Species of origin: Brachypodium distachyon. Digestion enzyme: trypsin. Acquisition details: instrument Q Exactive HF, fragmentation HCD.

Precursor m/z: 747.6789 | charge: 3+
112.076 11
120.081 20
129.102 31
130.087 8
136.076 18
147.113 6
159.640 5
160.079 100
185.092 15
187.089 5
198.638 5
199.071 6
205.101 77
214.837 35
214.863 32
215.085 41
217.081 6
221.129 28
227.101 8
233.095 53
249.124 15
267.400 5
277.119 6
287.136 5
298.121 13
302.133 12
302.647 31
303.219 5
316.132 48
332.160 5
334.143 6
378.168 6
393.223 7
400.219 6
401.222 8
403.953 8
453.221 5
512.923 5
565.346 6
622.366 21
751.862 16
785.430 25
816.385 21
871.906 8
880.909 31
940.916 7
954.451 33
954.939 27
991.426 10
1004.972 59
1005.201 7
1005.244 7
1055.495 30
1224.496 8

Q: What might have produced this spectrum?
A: MTTFEESERESEYGYVRK [confident]

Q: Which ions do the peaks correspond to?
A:
205.101  a2+
1004.972  y16++
233.095  b2+
316.132  b3-H2O+
215.085  b2-H2O+
954.451  y15++
129.102  y1-H2O+
880.909  y14++
1055.495  y17++
221.129  TF-CO internal
785.430  y6+
622.366  y5+
816.385  y13++
120.081  imm. F
136.076  imm. Y
751.862  y12++
249.124  TF internal
130.087  y1-NH3+
871.906  y14-H2O++
393.223  y6++
199.071  ES-H2O internal
277.119  FE internal
217.081  ES internal
378.168  TFE internal
334.143  b3+
565.346  y4+
147.113  y1+
303.219  y2+